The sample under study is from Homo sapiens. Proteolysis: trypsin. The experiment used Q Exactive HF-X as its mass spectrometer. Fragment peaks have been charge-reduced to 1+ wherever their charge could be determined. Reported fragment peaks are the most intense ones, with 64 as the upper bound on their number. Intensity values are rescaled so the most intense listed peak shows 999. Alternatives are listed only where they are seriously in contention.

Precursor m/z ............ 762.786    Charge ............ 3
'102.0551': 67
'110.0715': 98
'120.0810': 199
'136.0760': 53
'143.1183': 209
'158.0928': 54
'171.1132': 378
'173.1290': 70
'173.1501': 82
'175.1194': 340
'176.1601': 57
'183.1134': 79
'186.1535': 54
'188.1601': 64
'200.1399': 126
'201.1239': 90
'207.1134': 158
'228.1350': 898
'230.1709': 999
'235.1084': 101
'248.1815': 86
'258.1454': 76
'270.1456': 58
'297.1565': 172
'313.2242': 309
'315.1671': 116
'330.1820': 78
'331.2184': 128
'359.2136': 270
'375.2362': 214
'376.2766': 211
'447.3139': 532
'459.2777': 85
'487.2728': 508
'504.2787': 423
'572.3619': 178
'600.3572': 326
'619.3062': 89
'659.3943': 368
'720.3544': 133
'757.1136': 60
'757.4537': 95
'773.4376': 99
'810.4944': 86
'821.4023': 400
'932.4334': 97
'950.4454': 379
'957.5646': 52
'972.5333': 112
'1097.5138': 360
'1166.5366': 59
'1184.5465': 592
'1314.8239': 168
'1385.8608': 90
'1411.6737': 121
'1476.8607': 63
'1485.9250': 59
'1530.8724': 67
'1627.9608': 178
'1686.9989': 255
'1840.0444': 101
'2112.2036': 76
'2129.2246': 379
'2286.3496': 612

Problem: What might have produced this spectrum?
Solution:
  (+229.16)-EQLPIFK(+229.16)AQNPDAK(+229.16), probability 0.99

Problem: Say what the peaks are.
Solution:
- 102.0551: imm. E
- 120.0810: imm. F
- 230.1709: tag ion
- 331.2184: a1
- 359.2136: b1
- 376.2766: y1
- 447.3139: y2
- 459.2777: a2
- 487.2728: b2
- 572.3619: a3
- 600.3572: b3
- 659.3943: y4
- 757.1136: precursor-NH3 3+
- 757.4537: precursor-NH3 3+ M+1
- 773.4376: y5
- 810.4944: b5
- 957.5646: b6
- 972.5333: y7
- 1314.8239: b7
- 1385.8608: b8
- 1476.8607: y9
- 1627.9608: b10
- 1686.9989: y11
- 1840.0444: b12
- 2286.3496: precursor

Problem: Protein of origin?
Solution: Transcription factor A, mitochondrial (TFAM, Q00059), residues 63 to 76.

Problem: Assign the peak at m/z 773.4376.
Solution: It is y5 at m/z 773.4376: the last 5 residues (NPDAK), charge 1+.